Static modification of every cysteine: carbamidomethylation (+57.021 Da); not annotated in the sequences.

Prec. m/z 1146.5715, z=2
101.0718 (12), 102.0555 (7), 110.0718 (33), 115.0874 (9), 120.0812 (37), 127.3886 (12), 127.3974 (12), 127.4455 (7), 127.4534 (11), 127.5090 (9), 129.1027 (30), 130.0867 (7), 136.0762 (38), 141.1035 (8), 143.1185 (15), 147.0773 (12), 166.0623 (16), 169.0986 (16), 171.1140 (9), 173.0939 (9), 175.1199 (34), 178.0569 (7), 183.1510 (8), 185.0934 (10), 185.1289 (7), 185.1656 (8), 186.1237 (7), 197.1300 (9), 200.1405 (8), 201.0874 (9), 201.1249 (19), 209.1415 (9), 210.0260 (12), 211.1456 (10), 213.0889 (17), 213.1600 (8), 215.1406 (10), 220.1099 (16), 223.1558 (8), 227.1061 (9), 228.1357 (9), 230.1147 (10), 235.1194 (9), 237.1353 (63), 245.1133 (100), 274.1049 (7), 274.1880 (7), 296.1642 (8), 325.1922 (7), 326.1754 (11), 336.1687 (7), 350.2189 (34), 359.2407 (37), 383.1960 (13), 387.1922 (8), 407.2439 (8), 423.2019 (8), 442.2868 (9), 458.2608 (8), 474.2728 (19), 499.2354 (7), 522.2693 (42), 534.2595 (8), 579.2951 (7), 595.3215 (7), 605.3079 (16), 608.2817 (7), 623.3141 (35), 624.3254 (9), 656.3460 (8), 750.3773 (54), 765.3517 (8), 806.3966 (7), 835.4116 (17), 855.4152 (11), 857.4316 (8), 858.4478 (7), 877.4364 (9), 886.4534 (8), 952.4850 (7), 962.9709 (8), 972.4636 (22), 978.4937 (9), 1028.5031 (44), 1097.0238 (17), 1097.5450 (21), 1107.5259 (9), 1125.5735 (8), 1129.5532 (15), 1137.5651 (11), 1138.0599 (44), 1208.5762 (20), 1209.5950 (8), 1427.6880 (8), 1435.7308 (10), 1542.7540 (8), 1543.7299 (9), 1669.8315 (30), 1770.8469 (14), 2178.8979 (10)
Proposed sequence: VHLGDTPHNLTELDFEDLAR
Reliability: 0.99
Modifications: none
Chemical formula: C100H154N28O34
Monoisotopic mass: 2291.1182 Da
Explained intensity: 52%
Backbone bonds with an ion: 14 of 19
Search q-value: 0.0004
Protein match: Vesicle-fusing ATPase (AXG93_1847s1450, A0A176VH70)
Protein positions: 697-716
Taxon: Marchantia polymorpha
Precursor neutral mass: 2291.128 Da
Matched peaks:
102.0555 → imm E
110.0718 → imm H
120.0812 → imm F
143.1185 → internal LG-CO
171.1140 → internal LG
175.1199 → y1
185.1289 → internal LA
197.1300 → internal LT-H2O
200.1405 → internal NL-CO
209.1415 → a2
215.1406 → internal LT
228.1357 → internal NL
235.1194 → internal PH
237.1353 → b2
274.1049 → internal GDT
336.1687 → internal TPH
350.2189 → b3
359.2407 → y3
407.2439 → b4
423.2019 → internal HLGD
474.2728 → y4
522.2693 → b5
534.2595 → b10-NH3 2+
595.3215 → a6
605.3079 → b6-H2O
623.3141 → b6
750.3773 → y6
835.4116 → y14 2+
857.4316 → b8
877.4364 → y15-NH3 2+
962.9709 → y17-H2O 2+
978.4937 → y8
1028.5031 → y18 2+
1097.0238 → y19 2+
1107.5259 → y9
1137.5651 → p-H2O 2+
1138.0599 → p-NH3 2+
1208.5762 → y10
1435.7308 → y12
1542.7540 → b14
1669.8315 → y14
1770.8469 → y15

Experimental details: Derived from Marchantia polymorpha. Enzymatic digestion was performed using trypsin. Spectra from Q Exactive, fragmentation method HCD.